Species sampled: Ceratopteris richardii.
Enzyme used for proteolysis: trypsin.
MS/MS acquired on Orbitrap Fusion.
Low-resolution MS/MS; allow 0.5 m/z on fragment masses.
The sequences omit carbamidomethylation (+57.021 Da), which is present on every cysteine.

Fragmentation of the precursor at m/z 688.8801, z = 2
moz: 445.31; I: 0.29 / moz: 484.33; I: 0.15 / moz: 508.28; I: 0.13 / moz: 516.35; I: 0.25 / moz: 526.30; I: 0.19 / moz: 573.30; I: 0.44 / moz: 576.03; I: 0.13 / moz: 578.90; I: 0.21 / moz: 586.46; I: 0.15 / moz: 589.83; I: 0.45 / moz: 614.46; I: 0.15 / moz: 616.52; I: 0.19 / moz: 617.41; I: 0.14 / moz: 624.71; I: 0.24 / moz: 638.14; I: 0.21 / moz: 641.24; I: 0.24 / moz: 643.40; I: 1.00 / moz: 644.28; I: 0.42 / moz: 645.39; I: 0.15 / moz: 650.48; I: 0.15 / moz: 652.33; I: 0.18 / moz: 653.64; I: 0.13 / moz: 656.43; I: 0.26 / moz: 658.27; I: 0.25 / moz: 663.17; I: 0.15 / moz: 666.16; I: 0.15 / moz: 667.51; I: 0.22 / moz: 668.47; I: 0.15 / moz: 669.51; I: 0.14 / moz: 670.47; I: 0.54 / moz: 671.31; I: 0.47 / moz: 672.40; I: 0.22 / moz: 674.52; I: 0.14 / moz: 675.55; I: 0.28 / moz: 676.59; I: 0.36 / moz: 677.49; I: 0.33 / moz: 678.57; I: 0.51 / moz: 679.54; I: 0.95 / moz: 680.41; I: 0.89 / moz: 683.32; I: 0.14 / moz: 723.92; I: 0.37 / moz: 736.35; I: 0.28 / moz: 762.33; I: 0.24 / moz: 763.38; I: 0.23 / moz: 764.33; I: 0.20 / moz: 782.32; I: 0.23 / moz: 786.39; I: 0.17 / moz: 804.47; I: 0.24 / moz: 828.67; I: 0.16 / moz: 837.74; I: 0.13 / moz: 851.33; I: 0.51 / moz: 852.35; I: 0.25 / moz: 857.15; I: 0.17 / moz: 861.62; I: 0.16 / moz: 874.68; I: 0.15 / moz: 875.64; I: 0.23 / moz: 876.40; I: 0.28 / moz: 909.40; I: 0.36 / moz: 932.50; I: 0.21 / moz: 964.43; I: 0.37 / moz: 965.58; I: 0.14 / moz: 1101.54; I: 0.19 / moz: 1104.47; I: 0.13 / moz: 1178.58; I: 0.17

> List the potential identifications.
#1 VVTLLDYGAGNVR, near certain, 99%

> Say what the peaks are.
445.31 = y4 | 508.28 = b5-H2O | 516.35 = y5 | 526.30 = b5 | 573.30 = y6 | 589.83 = y11 2+ | 679.54 = precursor-H2O 2+ | 736.35 = y7 | 786.39 = b7-H2O | 804.47 = b7 | 851.33 = y8 | 852.35 = y8 M+1 | 932.50 = b9 | 964.43 = y9 | 965.58 = y9 M+1 | 1178.58 = y11

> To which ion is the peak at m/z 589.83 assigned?
The m/z 589.83 peak is y11 2+, meaning the last 11 residues (TLLDYGAGNVR), charge 2+.